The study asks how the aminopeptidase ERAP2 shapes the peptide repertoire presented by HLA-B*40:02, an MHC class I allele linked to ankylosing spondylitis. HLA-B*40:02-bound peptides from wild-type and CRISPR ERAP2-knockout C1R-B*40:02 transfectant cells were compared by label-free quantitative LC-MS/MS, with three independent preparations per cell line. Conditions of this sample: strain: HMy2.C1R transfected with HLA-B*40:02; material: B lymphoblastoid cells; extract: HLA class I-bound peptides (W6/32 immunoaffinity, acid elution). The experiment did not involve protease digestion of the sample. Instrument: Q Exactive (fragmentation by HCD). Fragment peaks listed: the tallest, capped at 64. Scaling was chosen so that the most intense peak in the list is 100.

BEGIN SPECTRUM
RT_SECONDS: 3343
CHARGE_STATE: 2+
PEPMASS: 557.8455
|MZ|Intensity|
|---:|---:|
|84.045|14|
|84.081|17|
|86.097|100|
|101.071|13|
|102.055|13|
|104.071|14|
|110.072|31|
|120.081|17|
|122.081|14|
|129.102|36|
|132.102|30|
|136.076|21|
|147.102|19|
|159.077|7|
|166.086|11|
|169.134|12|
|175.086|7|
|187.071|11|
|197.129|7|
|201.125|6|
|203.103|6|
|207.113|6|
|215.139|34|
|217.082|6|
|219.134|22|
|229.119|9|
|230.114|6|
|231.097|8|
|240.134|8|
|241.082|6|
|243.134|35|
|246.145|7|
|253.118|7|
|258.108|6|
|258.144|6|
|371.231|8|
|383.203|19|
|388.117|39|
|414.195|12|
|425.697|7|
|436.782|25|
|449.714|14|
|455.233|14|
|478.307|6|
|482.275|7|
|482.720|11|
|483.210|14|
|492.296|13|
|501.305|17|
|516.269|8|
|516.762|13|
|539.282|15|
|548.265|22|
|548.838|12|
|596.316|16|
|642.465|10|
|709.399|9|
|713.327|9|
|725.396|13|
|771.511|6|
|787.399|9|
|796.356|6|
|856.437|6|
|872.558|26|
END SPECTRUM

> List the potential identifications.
{"LETEKRLLL": 0.99}

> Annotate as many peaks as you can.
84.045 Imm-E-H2O, 84.081 Imm-K-NH3, 86.097 Imm-L/I, 102.055 Imm-E, 132.102 y1, 215.139 a2, 243.134 b2, 436.782 y7++, 492.296 b8++, 501.305 y8++, 548.838 parent-H2O++, 642.465 y5, 771.511 y6, 872.558 y7

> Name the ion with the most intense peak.
m/z 86.097 is identified as Imm-L/I, representing the immonium ion of leucine or isoleucine.

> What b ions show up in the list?
b2 and b8.

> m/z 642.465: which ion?
You are looking at y5 at m/z 642.465, which corresponds to the last 5 residues (KRLLL), charge 1+.

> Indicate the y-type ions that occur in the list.
y1, y5, y6, y7 and y8.